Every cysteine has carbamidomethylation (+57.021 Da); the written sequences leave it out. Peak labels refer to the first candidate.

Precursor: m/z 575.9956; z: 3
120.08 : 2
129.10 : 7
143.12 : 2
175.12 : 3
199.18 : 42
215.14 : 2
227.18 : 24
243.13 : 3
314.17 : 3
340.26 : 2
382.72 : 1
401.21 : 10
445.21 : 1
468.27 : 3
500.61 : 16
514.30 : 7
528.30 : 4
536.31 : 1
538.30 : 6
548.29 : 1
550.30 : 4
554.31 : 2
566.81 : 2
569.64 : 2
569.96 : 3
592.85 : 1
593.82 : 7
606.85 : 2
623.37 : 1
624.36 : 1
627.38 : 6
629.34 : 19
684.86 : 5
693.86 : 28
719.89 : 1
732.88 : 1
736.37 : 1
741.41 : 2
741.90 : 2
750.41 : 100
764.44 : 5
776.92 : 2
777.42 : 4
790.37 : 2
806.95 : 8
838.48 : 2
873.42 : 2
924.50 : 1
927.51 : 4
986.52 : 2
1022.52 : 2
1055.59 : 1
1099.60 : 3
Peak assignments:
y1	175.12
a2	199.18
internal-LE-CO	215.14
b2	227.18
internal-LE	243.13
internal-LEA	314.17
b3	340.26
y6(2+)	382.72
y3	401.21
internal-LEAM	445.21
y12(3+)	500.61
y4	514.30
y8(2+)	528.30
y13(3+)	538.30
b9(2+)	550.30
y9(2+)	593.82
b10(2+)	606.85
y5	627.38
y10(2+)	629.34
y11-H2O(2+)	684.86
y11(2+)	693.86
y12-H2O(2+)	741.41
y12-NH3(2+)	741.90
y12(2+)	750.41
y6	764.44
y13(2+)	806.95
y7	927.51
y8	1055.59
b9	1099.60
Possible sequences:
  LILEAMKYHLLPER: firm
Modified residues: none; Mass error: +0.1 ppm; Matched intensity: 87%; Cleavages seen: 12 of 13; Order taken from the database: P12-E13

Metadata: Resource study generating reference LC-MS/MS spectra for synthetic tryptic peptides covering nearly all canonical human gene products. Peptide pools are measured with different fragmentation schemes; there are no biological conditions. The sample: run type: standard. Frag. method: HCD. These are synthetic peptides, not a digest.